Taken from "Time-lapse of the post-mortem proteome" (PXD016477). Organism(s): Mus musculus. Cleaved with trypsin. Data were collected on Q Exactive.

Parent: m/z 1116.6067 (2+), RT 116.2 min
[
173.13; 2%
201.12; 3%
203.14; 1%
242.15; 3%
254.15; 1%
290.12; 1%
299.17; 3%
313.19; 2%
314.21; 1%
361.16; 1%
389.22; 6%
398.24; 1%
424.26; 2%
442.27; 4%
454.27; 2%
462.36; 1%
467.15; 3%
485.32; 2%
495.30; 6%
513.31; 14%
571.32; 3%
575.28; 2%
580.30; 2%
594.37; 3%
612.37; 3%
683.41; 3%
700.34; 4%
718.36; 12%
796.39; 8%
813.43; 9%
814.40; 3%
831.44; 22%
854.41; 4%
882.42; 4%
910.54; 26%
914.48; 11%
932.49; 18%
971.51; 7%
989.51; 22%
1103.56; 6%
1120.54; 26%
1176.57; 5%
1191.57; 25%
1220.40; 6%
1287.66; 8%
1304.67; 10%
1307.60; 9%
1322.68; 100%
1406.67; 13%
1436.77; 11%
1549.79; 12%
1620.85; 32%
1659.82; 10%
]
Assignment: SLLQAVANLPYKGGNTLTGMAL
Match confidence: 0.90
PTMs: none | Monoisotopic mass: 2231.1984 Da | Precursor mass error: +0.2 ppm | Share of listed intensity explained: 48% | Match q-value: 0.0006 | Source protein: Collagen alpha-1(XII) chain (Col12a1, Q60847) | Species: Mus musculus | Termini: one end was not made by the enzyme | Order not fixed by the main ion series: S1-L2, N8-L9, P10-M20, A21-L22
Peak identities:
  173.13 a2
  201.12 b2
  203.14 y2
  242.15 internal-LQ
  290.12 internal-TGM
  299.17 internal-QAV
  313.19 internal-LQA
  314.21 b3
  361.16 internal-TGMA
  389.22 internal-PYK
  398.24 internal-VANL
  424.26 b4-H2O
  442.27 b4
  495.30 b5-H2O
  513.31 b5
  594.37 b6-H2O
  612.37 b6
  683.41 b7
  910.54 b9
  1304.67 y13-H2O
  1322.68 y13
  1549.79 y15
  1620.85 y16